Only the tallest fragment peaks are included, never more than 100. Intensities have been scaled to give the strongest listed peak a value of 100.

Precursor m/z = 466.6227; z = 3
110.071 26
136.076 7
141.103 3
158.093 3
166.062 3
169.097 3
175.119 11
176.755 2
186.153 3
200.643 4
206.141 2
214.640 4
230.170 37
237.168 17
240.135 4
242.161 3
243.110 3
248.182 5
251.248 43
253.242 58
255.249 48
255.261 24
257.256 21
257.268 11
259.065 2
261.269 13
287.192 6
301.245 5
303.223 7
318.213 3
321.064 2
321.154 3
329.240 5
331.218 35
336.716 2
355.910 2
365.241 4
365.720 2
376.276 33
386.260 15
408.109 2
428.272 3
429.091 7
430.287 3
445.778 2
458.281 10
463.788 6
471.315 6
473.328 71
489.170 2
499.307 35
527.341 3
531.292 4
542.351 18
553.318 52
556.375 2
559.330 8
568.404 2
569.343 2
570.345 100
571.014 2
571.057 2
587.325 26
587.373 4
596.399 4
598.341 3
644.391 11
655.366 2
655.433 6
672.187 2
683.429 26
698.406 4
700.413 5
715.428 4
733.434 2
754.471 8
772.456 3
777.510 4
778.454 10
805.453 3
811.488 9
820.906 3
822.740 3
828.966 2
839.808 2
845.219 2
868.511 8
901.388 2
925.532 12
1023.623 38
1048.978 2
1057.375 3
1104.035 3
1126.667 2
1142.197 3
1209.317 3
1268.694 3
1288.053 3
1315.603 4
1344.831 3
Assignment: [+229.1629]-TPAAIAGNPK[+229.1629] (99%)
Chemical formula: C57[13C]8H110N14[15N]2O17
Calculated monoisotopic mass: 1396.8444 Da
Precursor error: +1.3 ppm
Matched intensity: 43%
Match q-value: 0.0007
Protein: Hemoglobin subunit epsilon 1 (A0A3Q2D152)
Organism: Cyprinodon variegatus
Termini: one end was not made by the enzyme
Annotation: 570.345 b4 | 473.328 y2 | 230.170 tag ion | 499.307 b3 | 331.218 b1 | 376.276 y1 | 683.429 b5 | 542.351 a4 | 237.168 y2++ | 925.532 b8 | 644.391 y4 | 811.488 b7 | 754.471 b6 | 303.223 a1 | 471.315 a3 | 655.433 a5 | 587.373 y3 | 240.135 int PAA | 715.428 y5 | 698.406 y5-NH3 | 243.110 int AGN | 428.272 b2

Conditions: The sample was prepared from Cyprinodon variegatus. The study asks how the synthetic estrogen ethinyl estradiol changes the liver proteome of adult male sheepshead minnow. Fish were exposed to 100 ng/L ethinyl estradiol or a DMSO solvent control for 7 days. Five pools per treatment, each of three fish, were labelled in one TMT10-plex set and split into 8 fractions. Experimental condition: run type: fraction series; material: liver; sex: male; TMT mix: 5 ethinyl estradiol 100 ng/L pools and 5 solvent control (DMSO) pools; time: 7 days exposure. Protein digestion was performed with trypsin. Measurements were performed with LTQ Orbitrap Elite as the instrument.